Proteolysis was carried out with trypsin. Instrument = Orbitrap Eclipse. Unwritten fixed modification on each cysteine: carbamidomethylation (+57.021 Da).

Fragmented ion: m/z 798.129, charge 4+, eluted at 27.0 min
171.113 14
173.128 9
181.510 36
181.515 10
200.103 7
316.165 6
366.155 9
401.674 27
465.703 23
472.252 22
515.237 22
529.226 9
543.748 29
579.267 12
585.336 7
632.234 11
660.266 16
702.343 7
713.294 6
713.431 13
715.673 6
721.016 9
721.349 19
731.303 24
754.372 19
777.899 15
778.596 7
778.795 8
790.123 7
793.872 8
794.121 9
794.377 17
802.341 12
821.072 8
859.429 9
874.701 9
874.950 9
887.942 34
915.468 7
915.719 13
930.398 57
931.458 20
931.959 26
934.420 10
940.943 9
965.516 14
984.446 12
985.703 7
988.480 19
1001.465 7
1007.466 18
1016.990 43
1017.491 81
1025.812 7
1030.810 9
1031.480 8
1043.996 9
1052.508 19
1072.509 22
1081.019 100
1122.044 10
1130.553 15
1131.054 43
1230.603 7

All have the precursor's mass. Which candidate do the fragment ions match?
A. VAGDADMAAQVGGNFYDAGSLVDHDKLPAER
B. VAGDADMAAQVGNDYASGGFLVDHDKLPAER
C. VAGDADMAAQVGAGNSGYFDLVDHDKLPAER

Choose C, VAGDADMAAQVGAGNSGYFDLVDHDKLPAER.

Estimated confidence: high, 99%
Fragment matches: 171.113 -> b2; 200.103 -> int. AQ; 472.252 -> y4; 529.226 -> b6; 585.336 -> y5; 660.266 -> b7; 713.294 -> b8-H2O; 713.431 -> y6; 721.016 -> y20(3+); 721.349 -> y20(3+)+i; 731.303 -> b8; 777.899 -> y13(2+); 793.872 -> precursor-NH3(4+); 794.121 -> precursor-NH3(4+)+i; 794.377 -> precursor-NH3(4+)+2i; 802.341 -> b9; 859.429 -> y14(2+); 887.942 -> y15(2+); 930.398 -> b10; 931.458 -> y16(2+); 931.959 -> y16(2+)+i; 965.516 -> y8; 988.480 -> y17(2+); 1016.990 -> y18(2+); 1017.491 -> y18(2+)+i; 1030.810 -> y30(3+); 1043.996 -> y19-NH3(2+); 1052.508 -> y19(2+); 1072.509 -> y20-NH3(2+); 1081.019 -> y20(2+); 1122.044 -> y21-NH3(2+); 1130.553 -> y21(2+)